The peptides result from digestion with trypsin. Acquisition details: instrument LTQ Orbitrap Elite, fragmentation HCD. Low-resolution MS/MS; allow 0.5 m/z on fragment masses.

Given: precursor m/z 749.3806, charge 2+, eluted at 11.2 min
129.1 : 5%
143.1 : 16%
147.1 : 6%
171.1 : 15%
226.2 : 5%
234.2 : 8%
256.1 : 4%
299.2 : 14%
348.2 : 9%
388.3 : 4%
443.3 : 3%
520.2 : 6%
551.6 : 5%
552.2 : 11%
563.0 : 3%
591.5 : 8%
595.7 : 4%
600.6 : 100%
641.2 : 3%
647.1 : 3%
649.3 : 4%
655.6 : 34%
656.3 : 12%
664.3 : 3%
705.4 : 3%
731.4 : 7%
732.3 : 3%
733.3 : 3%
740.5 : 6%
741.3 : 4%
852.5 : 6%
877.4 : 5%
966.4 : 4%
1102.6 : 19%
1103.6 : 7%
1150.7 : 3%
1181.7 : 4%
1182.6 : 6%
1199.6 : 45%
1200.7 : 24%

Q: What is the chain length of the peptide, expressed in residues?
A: 14 residues long.

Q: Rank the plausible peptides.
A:
  AVQPPKEVEGDNSK - confident

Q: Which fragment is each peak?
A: [(129.1, "y1-H2O"), (143.1, "a2"), (147.1, "y1"), (171.1, "b2"), (234.2, "y2"), (299.2, "b3"), (348.2, "y3"), (520.2, "y5"), (552.2, "y10^2+"), (600.6, "y11^2+"), (649.3, "y6"), (655.6, "y12-H2O^2+"), (664.3, "y12^2+"), (731.4, "y7-NH3"), (732.3, "y7-NH3 13C"), (740.5, "precursor-H2O^2+"), (877.4, "y8"), (1102.6, "y10"), (1103.6, "y10 13C"), (1150.7, "b11"), (1182.6, "y11-NH3"), (1199.6, "y11"), (1200.7, "y11 13C")]

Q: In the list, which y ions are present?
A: y1, y2, y3, y5, y6, y8, y10, y11 and y12.

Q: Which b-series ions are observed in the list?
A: b2, b3 and b11.

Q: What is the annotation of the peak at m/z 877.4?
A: The ion observed at m/z 877.4 is y8. It represents the last 8 residues (EVEGDNSK), charge 1+.